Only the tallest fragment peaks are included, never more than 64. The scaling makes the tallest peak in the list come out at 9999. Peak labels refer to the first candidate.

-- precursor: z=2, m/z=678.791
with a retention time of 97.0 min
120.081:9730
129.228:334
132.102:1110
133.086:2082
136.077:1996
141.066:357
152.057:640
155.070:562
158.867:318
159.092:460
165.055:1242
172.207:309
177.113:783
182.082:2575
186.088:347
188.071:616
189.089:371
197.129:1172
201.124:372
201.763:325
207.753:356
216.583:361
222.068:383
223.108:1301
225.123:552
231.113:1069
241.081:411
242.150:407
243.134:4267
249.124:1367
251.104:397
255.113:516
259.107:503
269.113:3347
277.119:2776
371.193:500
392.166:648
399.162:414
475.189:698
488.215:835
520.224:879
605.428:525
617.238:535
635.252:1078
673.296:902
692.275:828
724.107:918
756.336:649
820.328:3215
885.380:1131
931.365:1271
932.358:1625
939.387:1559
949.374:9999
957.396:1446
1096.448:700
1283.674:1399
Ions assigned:
y(1)+	132.102
b(3)+	392.166
b(4)+	520.224
b(5)+	635.252
b(6)+	692.275
b(7)+	820.328
b(8)+	949.374
b(9)+	1096.448
y(2)-H2O+	243.134
b(5)-H2O+	617.238
b(7)-CH4SO+	756.336
b(8)-CH4SO+	885.380
b(8)-H2O+	931.365
b(8)-NH3+	932.358
int(GQ)	186.088
int(EF-CO)	249.124
int(EF-H2O)	259.107
int(EF)	277.119
int(PFQD)	488.215
int(PFQDGQ)	673.296
immonium F	120.081
Assignment: M(ox)PFQDGQEFEL, 99%
Intensity explained: 59%
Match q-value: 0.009
Protein: Galectin-10 (CLC, Q05315)

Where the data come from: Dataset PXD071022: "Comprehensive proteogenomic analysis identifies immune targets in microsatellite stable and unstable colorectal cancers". Sampled organism(s): Homo sapiens. Sample conditions: material: primary tumor tissue (rectum); clinical group: rectum adenocarcinoma; extract: HLA class I peptides (W6/32 immunoprecipitation). Enzyme: none (no digestion step). Instrument | Orbitrap Ascend.